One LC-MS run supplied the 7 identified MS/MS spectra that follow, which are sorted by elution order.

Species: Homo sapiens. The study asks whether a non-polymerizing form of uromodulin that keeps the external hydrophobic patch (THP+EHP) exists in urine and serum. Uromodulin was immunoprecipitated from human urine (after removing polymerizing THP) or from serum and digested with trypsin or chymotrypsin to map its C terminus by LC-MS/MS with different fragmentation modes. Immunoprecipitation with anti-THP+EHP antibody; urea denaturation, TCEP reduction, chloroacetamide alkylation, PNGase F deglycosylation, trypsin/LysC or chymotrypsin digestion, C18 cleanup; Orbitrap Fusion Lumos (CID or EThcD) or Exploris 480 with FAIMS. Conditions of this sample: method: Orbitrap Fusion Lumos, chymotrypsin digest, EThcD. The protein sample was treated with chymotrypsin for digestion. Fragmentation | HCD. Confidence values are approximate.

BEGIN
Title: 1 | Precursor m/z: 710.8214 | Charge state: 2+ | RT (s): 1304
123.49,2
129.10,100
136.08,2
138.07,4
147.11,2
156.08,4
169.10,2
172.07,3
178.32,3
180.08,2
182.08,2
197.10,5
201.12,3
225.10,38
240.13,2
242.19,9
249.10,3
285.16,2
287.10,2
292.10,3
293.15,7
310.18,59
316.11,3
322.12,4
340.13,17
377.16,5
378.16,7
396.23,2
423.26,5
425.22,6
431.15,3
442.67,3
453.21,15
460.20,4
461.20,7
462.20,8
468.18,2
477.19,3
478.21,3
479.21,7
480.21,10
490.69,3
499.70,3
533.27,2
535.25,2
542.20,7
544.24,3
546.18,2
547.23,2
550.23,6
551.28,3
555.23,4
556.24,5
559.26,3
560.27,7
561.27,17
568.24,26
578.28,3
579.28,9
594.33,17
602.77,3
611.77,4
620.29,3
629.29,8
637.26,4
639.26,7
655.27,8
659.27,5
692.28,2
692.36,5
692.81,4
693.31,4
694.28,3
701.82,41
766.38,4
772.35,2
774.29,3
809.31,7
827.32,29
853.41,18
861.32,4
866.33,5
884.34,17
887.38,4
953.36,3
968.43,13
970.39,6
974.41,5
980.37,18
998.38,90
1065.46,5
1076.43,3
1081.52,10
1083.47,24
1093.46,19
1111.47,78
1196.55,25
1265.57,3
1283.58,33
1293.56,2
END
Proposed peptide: HSDIDSGDGNIKY
Certainty: firm
Mods: none | Intensity explained: 68%
Peak labels: y1 at 182.08, y2 at 310.18, y3 at 423.26, y5 at 594.33, y7 at 766.38, y8 at 853.41, y9 at 968.43, y10 at 1081.52, y11 at 1196.55, y12 at 1283.58, b2 at 225.10, b3 at 340.13, b4 at 453.21, b5 at 568.24, b6 at 655.27, b8 at 827.32, b9 at 884.34, b9²⁺ at 442.67, b10 at 998.38, b10²⁺ at 499.70, b11 at 1111.47, b11²⁺ at 556.24, b12²⁺ at 620.29, y2-NH3 at 293.15, y12-H2O at 1265.57, b3-H2O at 322.12, b5-H2O at 550.23, b6-H2O at 637.26, b7-H2O at 694.28, b8-H2O at 809.31, b9-H2O at 866.33, b10-H2O at 980.37, b10-H2O²⁺ at 490.69, b11-H2O at 1093.46, b11-H2O²⁺ at 547.23, b12-NH3²⁺ at 611.77, a2 at 197.10, a4 at 425.22, a10 at 970.39, a11 at 1083.47, precursor-H2O²⁺ at 701.82, GN internal at 172.07, IK internal at 242.19, GNI internal at 285.16, DGN internal at 287.10, imm. Y at 136.08

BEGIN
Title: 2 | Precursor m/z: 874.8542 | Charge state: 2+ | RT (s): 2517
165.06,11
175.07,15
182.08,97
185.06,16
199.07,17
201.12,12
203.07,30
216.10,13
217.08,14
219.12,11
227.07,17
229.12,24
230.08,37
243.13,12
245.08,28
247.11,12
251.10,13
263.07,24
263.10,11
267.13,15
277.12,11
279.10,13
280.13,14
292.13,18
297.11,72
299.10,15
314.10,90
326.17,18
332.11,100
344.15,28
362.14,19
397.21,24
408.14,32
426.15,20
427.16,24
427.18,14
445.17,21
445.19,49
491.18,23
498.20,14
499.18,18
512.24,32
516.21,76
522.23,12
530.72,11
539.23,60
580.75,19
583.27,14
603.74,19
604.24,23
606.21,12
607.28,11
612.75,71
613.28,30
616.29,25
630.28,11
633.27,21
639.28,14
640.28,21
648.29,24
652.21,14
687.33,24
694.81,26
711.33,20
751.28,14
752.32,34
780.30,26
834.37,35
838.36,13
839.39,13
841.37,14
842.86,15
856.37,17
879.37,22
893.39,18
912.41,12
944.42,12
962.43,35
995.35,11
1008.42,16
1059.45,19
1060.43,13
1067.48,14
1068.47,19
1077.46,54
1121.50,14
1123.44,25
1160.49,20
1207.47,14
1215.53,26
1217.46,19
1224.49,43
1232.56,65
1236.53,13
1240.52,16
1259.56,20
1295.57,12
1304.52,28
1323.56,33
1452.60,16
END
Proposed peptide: DSELKNM(ox)QDM(ox)VEDY
Certainty: firm
Mods: oxidation on M7 and oxidation on M10 | Intensity explained: 57%
Peak labels: y1 at 182.08, y2 at 297.11, y3 at 426.15, y10 at 1304.52, b2 at 203.07, b3 at 332.11, b4 at 445.19, b6 at 687.33, b7 at 834.37, b8 at 962.43, b9 at 1077.46, b9²⁺ at 539.23, b10 at 1224.49, b10²⁺ at 612.75, b11 at 1323.56, b12 at 1452.60, y2-H2O at 279.10, y3-H2O at 408.14, y10-CH4SO at 1240.52, b2-H2O at 185.06, b3-H2O at 314.10, b4-H2O at 427.18, b8-H2O at 944.42, b9-H2O at 1059.45, b9-NH3 at 1060.43, b9-NH3²⁺ at 530.72, b10-CH4SO at 1160.49, b10-NH3 at 1207.47, b10-H2O²⁺ at 603.74, b10-NH3²⁺ at 604.24, b11-CH4SO at 1259.56, a2 at 175.07, a11 at 1295.57, precursor-CH4SO²⁺ at 842.86, SE-H2O internal at 199.07, VE-CO internal at 201.12, SE internal at 217.08, M(ox)V-CO internal at 219.12, ED-H2O internal at 227.07, VE internal at 229.12, EL internal at 243.13, ED internal at 245.08, M(ox)V internal at 247.11, DM(ox) internal at 263.07, VED internal at 344.15, DM(ox)V internal at 362.14, DM(ox)VE internal at 491.18

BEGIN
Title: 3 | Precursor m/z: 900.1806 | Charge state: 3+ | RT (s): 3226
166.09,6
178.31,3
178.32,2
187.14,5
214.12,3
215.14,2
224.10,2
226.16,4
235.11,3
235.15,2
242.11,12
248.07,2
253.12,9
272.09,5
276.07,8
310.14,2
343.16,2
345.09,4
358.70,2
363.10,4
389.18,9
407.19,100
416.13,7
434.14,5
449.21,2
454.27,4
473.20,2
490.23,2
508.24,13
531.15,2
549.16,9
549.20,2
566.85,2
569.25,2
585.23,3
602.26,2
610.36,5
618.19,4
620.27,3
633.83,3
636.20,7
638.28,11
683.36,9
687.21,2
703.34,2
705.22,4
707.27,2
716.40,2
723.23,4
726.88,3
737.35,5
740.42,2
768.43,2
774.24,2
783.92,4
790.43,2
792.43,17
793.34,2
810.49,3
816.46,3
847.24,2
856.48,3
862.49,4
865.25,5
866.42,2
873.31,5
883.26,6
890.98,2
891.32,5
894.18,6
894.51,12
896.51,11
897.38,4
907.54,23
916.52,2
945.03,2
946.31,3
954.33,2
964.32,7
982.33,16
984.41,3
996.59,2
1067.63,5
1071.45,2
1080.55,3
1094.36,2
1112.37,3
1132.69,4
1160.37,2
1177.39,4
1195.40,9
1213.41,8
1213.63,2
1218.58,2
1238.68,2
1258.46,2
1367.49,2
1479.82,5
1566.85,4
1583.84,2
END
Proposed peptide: LQEREKIVAPISDSPKPPPQRVTL
Certainty: good
Mods: none | Intensity explained: 19%
Peak labels: y7 at 810.49, y8 at 907.54, y8²⁺ at 454.27, y10 at 1132.69, y10²⁺ at 566.85, y11²⁺ at 610.36, y15²⁺ at 816.46, y23³⁺ at 862.49, b8 at 996.59, b9 at 1067.63, b13 at 1479.82, b13²⁺ at 740.42, b14 at 1566.85, b14²⁺ at 783.92, b16²⁺ at 896.51, b17²⁺ at 945.03, y2-H2O at 215.14, precursor-H2O³⁺ at 894.18, precursor-NH3³⁺ at 894.51

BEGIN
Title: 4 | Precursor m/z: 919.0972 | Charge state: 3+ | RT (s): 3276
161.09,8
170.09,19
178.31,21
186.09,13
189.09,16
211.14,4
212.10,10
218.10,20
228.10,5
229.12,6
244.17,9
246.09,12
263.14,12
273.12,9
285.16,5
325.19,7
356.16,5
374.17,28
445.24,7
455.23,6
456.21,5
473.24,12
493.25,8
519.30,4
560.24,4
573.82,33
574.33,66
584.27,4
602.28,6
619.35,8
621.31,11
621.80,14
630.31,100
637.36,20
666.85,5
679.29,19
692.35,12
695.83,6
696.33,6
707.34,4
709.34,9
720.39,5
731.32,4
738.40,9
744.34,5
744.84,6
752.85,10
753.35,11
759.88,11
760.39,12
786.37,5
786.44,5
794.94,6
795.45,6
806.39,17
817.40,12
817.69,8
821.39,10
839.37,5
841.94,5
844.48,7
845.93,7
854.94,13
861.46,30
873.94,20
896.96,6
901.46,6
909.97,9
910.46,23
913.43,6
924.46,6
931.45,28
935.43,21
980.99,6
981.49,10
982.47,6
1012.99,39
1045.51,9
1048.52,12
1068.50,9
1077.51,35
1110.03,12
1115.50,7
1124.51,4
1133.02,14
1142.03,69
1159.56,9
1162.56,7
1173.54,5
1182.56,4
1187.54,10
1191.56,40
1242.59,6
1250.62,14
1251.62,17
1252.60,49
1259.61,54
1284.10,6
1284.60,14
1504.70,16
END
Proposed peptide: TSGQVEEYDLDADDINSRVEM(ox)KPK
Certainty: firm
Mods: oxidation on M21 | Intensity explained: 36%
Peak labels: y2 at 244.17, y4 at 519.30, y11²⁺ at 666.85, y13²⁺ at 759.88, y14²⁺ at 817.40, y15²⁺ at 873.94, y16²⁺ at 931.45, y17²⁺ at 1012.99, y18²⁺ at 1077.51, y19²⁺ at 1142.03, y20²⁺ at 1191.56, y22²⁺ at 1284.10, b2 at 189.09, b4 at 374.17, b5 at 473.24, b6 at 602.28, b7 at 731.32, y15-CH4SO²⁺ at 841.94, y17-CH4SO²⁺ at 980.99, y18-CH4SO²⁺ at 1045.51, y18-H2O²⁺ at 1068.50, y19-CH4SO²⁺ at 1110.03, y19-H2O²⁺ at 1133.02, y20-CH4SO²⁺ at 1159.56, y20-H2O²⁺ at 1182.56, b3-H2O at 228.10, b4-H2O at 356.16, b5-H2O at 455.23, b5-NH3 at 456.21, b6-H2O at 584.27, a2 at 161.09, a5 at 445.24, precursor-NH3³⁺ at 913.43, SGQ internal at 273.12, GQV internal at 285.16, y13²⁺ isotope at 760.39, y17-CH4SO²⁺ isotope at 981.49, y22²⁺ isotope at 1284.60

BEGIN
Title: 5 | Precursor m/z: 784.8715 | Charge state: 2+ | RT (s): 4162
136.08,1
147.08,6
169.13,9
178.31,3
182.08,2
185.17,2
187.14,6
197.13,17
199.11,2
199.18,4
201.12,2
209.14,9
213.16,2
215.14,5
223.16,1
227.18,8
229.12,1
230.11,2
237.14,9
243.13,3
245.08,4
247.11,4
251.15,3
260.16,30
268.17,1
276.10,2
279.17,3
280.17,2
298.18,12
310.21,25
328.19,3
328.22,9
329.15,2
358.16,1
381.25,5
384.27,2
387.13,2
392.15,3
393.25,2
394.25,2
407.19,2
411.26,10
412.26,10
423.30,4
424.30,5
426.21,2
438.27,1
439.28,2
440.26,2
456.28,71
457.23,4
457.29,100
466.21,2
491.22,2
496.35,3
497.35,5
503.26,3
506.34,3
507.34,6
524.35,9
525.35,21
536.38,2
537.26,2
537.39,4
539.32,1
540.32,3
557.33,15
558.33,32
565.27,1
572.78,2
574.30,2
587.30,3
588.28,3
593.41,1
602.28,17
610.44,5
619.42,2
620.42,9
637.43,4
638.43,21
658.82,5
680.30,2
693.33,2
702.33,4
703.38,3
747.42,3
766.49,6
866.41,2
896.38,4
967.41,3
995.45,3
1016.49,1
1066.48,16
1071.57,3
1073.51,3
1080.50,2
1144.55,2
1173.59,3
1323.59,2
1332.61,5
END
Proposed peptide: HVNDVDTDVAHISF
Certainty: good
Mods: none | Intensity explained: 12%
Peak labels: y4 at 503.26, y5 at 574.30, y12 at 1332.61, b2 at 237.14, b4 at 466.21, b5 at 565.27, b6 at 680.30, b8 at 896.38, b9 at 995.45, b10 at 1066.48, b11²⁺ at 602.28, b12²⁺ at 658.82, b13²⁺ at 702.33, b13-H2O²⁺ at 693.33, a2 at 209.14

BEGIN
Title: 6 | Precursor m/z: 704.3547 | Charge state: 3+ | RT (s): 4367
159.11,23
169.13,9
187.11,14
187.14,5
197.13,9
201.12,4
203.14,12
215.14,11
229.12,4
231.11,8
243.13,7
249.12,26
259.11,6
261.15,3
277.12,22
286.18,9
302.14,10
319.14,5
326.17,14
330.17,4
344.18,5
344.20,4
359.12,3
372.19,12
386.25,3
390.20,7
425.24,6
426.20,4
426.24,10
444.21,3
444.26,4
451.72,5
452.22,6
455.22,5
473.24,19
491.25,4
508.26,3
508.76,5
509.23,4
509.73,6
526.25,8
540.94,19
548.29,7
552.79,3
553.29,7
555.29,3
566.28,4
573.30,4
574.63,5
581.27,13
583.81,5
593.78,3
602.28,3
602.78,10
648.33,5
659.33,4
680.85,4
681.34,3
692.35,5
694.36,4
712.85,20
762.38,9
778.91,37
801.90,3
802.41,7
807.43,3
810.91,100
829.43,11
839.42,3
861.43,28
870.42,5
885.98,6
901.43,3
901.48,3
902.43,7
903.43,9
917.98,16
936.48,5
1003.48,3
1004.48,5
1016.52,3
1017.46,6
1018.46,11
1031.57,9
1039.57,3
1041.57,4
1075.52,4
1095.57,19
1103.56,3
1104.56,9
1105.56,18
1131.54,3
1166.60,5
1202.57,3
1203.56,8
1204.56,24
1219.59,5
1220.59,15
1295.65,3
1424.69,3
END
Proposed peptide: EFLTPVEEAPKGM(ox)LARGSY
Certainty: firm
Mods: oxidation on M13 | Intensity explained: 48%
Peak labels: y8 at 870.42, y10 at 1095.57, y10²⁺ at 548.29, y11 at 1166.60, y11²⁺ at 583.81, y12 at 1295.65, y12²⁺ at 648.33, y13 at 1424.69, y13²⁺ at 712.85, y14²⁺ at 762.38, y15²⁺ at 810.91, y16²⁺ at 861.43, y16³⁺ at 574.63, y17²⁺ at 917.98, b2 at 277.12, b3 at 390.20, b4 at 491.25, y10-CH4SO at 1031.57, y13-CH4SO²⁺ at 680.85, y15-CH4SO²⁺ at 778.91, y15-H2O²⁺ at 801.90, y16-CH4SO²⁺ at 829.43, y17-CH4SO²⁺ at 885.98, b2-H2O at 259.11, b3-H2O at 372.19, b4-H2O at 473.24, a2 at 249.12, PVE internal at 326.17, PVEE internal at 455.22, PVEEA internal at 526.25

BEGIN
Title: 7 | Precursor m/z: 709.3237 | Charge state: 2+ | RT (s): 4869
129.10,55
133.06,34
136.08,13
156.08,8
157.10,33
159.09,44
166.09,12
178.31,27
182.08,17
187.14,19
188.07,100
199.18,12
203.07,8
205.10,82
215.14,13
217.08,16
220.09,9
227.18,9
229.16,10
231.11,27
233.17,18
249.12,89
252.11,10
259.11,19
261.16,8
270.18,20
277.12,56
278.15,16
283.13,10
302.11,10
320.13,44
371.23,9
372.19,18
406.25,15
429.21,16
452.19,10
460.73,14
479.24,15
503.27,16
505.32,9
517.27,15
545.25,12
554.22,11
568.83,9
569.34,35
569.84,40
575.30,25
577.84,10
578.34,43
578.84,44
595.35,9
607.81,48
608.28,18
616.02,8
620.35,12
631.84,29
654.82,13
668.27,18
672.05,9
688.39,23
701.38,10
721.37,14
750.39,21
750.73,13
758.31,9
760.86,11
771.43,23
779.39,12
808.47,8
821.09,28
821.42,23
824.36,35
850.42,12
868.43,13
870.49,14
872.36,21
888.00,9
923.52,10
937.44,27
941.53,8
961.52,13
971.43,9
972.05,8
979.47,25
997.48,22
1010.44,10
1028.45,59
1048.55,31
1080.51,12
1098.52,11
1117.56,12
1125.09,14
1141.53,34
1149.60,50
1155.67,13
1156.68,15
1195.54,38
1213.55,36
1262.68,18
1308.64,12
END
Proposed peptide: EFLGVNHAETDW
Certainty: firm
Mods: none | Intensity explained: 34%
Peak labels: y1 at 205.10, y2 at 320.13, y6 at 758.31, y7 at 872.36, y8 at 971.43, y9 at 1028.45, y10 at 1141.53, b2 at 277.12, b8 at 868.43, b9 at 997.48, b10 at 1098.52, b11 at 1213.55, y2-H2O at 302.11, y9-H2O at 1010.44, b2-H2O at 259.11, b3-H2O at 372.19, b4-H2O at 429.21, b7-H2O at 779.39, b8-H2O at 850.42, b9-H2O at 979.47, b10-H2O at 1080.51, b11-H2O at 1195.54, a2 at 249.12, LGV internal at 270.18, NHAE internal at 452.19, imm. W at 159.09